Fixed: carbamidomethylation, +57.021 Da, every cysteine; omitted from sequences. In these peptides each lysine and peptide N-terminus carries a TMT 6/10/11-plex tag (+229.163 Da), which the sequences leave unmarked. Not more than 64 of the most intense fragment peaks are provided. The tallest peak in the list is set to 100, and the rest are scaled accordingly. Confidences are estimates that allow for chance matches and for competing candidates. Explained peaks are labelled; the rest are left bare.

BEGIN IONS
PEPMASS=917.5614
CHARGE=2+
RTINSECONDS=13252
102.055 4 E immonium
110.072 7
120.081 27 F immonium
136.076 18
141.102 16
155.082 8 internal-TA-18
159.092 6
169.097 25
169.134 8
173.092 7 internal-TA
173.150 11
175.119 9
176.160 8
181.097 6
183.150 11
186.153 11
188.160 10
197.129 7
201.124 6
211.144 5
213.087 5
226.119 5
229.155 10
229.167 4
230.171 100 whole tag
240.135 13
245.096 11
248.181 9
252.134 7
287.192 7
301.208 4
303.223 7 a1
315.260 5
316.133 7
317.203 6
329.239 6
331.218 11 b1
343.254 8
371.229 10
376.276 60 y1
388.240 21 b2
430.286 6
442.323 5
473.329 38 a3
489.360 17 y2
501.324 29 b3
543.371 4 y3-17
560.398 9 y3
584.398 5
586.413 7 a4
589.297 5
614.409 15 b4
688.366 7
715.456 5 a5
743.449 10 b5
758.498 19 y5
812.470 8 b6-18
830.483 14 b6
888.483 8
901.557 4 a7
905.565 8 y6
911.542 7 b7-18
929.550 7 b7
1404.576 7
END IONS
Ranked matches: {"TGLLESVFPTALK": "near certain, 99%"}
Mods: only the fixed ones; Formula: C80[13C]8H146N16[15N]2O23; Mass error: +3.6 ppm; Explained intensity: 58%; Backbone bonds with an ion: 11 of 12; Source protein: C2 domain-containing protein (EMIHUDRAFT_111026, R1FHL7); Location: 811-823; Taxon: Emiliania huxleyi; Residues whose order the peaks leave open: P9-T10

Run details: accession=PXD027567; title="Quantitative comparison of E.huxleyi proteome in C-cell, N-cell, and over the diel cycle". The sample comes from Emiliania huxleyi. Digestion of the proteins employed trypsin. Recorded with HCD fragmentation (instrument: Q Exactive HF).